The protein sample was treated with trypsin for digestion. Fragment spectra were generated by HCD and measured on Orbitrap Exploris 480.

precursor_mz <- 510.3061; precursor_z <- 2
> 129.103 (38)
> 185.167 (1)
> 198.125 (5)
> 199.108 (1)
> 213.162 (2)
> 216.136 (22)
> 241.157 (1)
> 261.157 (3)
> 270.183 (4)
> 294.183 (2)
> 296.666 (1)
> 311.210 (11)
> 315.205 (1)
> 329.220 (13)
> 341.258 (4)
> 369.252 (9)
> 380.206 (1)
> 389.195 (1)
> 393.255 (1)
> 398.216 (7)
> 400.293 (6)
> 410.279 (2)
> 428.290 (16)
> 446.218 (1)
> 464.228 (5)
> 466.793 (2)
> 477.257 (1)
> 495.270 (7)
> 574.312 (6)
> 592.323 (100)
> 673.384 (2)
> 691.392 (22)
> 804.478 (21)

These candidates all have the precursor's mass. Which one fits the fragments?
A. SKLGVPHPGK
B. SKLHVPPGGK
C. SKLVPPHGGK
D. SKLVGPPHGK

Option C, SKLVPPHGGK.

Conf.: 99%
Peak assignments: 129.103: y(1)-H2O | 185.167: internal LV-CO | 198.125: b(2)-H2O | 199.108: b(2)-NH3 | 213.162: internal LV | 216.136: b(2) | 261.157: y(3) | 294.183: internal VPP | 296.666: y(6)++ | 311.210: b(3)-H2O | 329.220: b(3) | 341.258: internal KLV | 380.206: y(4)-H2O | 389.195: internal PPHG | 398.216: y(4) | 400.293: a(4) | 410.279: b(4)-H2O | 428.290: b(4) | 446.218: internal PPHGG | 466.793: y(9)++ | 495.270: y(5) | 592.323: y(6) | 691.392: y(7) | 804.478: y(8)